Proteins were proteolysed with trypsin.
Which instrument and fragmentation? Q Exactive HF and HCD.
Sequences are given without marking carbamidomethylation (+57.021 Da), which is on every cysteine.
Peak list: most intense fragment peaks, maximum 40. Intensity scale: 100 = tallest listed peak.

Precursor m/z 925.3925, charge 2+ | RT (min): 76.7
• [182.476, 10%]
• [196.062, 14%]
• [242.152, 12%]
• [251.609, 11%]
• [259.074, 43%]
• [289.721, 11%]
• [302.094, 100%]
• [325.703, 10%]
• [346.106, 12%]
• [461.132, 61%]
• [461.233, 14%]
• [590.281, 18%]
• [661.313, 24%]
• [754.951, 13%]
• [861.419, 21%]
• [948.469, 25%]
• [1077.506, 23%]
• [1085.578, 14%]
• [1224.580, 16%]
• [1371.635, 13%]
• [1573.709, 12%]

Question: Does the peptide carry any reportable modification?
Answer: Yes. Modification(s): oxidation on M2.

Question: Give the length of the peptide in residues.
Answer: Length: 17 residues.

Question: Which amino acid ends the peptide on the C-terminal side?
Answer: K = lysine.

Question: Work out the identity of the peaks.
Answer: 461.233 = y5, 590.281 = y6, 661.313 = y7, 861.419 = y9, 948.469 = y10, 1077.506 = y11, 1224.580 = y12, 1371.635 = y13, 1573.709 = y15, 259.074 = b2-H2O, 346.106 = b3-H2O, 461.132 = b4-H2O

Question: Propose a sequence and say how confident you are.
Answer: EM(ox)SDFFESTVAEGADAK
Probability correct: 99%